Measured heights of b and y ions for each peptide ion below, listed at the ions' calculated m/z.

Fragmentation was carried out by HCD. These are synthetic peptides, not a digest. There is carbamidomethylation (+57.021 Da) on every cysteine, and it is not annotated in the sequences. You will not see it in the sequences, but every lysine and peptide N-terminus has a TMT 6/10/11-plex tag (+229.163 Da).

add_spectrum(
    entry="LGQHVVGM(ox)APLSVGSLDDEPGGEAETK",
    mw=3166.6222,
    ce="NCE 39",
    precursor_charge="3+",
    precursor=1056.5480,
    x=np.array([333.200, 339.205, 343.254, 376.276, 382.734, 400.276, 432.269, 460.779, 477.323, 509.274, 528.334, 534.297, 569.816, 606.366, 618.342, 665.393, 674.884, 677.403, 718.400, 764.462, 806.446, 863.530, 920.552, 1017.541, 1067.587, 1138.624, 1146.584, 1261.611, 1376.638, 1489.722, 1576.754, 1633.775]),
    relInt=np.array([87, 1, 8, 34, 46, 10, 18, 53, 48, 5, 64, 44, 31, 25, 3, 100, 3, 40, 2, 65, 9, 38, 34, 66, 12, 12, 8, 5, 5, 1, 1, 4]),
    ann=["b4 2+", "y4 2+", "b1", "y1", "b5 2+", "b2", "b6 2+", "b7 2+", "y2", "y8 2+", "b3", "b8 2+", "b9 2+", "y3", "b10 2+", "b4", "b11 2+", "y4", "b12 2+", "b5", "y5", "b6", "b7", "y8", "b8", "b9", "y9", "y10", "y11", "y12", "y13", "y14"]
)

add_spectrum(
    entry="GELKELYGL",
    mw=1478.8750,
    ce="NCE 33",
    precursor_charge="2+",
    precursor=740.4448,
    x=np.array([189.123, 287.192, 352.187, 416.234, 443.792, 508.313, 529.318, 564.855, 646.387, 674.897, 951.571, 1015.619, 1064.655, 1128.703, 1193.698]),
    relInt=np.array([2, 6, 4, 15, 14, 67, 5, 100, 96, 35, 3, 2, 4, 1, 1]),
    ann=["y2", "b1", "y3", "b2", "b4 2+", "b5 2+", "b3", "b6 2+", "b7 2+", "b8 2+", "y6", "b5", "y7", "b6", "y8"]
)

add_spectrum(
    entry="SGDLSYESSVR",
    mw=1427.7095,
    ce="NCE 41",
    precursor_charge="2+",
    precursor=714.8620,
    x=np.array([175.119, 274.187, 317.202, 361.219, 374.224, 414.198, 448.251, 489.251, 577.294, 602.335, 689.367, 740.357, 827.389, 852.430, 940.473, 981.473, 1055.500, 1068.505, 1112.522, 1155.537]),
    relInt=np.array([88, 12, 16, 9, 7, 1, 48, 100, 7, 31, 70, 7, 11, 23, 44, 16, 3, 7, 6, 3]),
    ann=["y1", "y2", "b1", "y3", "b2", "y7 2+", "y4", "b3", "y5", "b4", "b5", "y6", "y7", "b6", "y8", "b7", "y9", "b8", "y10", "b9"]
)